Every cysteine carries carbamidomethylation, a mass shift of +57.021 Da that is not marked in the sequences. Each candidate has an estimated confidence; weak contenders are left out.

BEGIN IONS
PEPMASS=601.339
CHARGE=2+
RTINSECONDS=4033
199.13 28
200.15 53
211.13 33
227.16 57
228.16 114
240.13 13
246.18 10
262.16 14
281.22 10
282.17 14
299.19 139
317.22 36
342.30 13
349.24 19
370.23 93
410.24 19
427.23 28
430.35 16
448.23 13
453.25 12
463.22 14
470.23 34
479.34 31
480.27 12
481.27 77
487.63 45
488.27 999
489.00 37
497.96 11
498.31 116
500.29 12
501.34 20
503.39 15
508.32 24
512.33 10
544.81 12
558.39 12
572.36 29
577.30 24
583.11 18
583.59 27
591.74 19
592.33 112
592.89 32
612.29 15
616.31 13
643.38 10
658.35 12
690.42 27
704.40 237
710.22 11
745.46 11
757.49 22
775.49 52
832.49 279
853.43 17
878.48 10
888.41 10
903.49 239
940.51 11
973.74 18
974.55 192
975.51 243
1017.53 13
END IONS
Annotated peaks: 577.30: y5, 690.42: y6, 975.51: y9, 488.27: y9++, 227.16: b2, 479.34: y9-H2O++, 199.13: a2, 592.33: p-H2O++
Suggested sequence: LLPSTLEVSSR
Confidence in the match: 0.99
Other candidates: nothing close
Mods: none
Calculated mass: 1200.6714 Da
Intensity explained: 39%
Bonds covered: 3 of 10
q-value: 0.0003
Source protein: LOV domain-containing protein (AB1Y20_009768, A0AB34K2J2)
Position in protein: 3537-3547
Precursor neutral mass: 1200.663 Da
Order taken from the database: P3-T5, E7-R11

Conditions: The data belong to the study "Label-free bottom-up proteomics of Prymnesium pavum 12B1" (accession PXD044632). The sample under study is from Prymnesium parvum. Proteolysis: trypsin. Fragmentation was carried out by CID, with Orbitrap Fusion as the instrument. MS2 resolution: low (0.5 m/z tolerance).